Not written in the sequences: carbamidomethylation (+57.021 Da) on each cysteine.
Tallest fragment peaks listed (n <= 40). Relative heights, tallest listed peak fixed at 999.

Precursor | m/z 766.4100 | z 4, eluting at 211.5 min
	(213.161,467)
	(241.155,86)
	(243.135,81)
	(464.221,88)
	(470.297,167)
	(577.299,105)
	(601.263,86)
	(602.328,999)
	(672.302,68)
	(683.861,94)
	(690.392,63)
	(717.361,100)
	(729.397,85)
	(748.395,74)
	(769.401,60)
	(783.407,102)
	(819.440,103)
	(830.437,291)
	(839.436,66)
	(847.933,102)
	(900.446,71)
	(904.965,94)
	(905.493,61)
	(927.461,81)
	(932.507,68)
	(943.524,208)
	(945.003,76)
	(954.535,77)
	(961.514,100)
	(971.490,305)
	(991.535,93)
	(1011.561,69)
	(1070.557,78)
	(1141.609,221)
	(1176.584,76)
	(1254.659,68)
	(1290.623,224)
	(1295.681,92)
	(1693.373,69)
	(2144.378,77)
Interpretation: KDLLPSDMAVALLEAQAGTGHIIDPATSAR at M+1
ID confidence: probable
Close rivals: -
Modified residues: none | Formula: C132H221N37O44S | Intensity explained: 60% | Bonds covered: 16 of 29 | Protein's organism: Homo sapiens | Order not fixed by the main ion series: K1-L4, P5-D7, A15-Q16, G18-G20, P25-R30
Interpreted peaks:
243.135 → internal LE
470.297 → b4
601.263 → internal PSDMAV
602.328 → y6
683.861 → y14^2
717.361 → y7
769.401 → b7
783.407 → y16^2
830.437 → y8
839.436 → b16-H2O^2
847.933 → y17^2
900.446 → b8
943.524 → y9
971.490 → b9
991.535 → b20^2
1070.557 → b10
1141.609 → b11
1254.659 → b12
1295.681 → y13

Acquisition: Species sampled: Homo sapiens. The sample: material: colon mucosa biopsy (sigmoid); clinical group: healthy control; method: nanoLC C18, Q Exactive Plus, positive DDA, label-free. Proteolytic enzyme: trypsin. The technique used to fragment the peptides was HCD.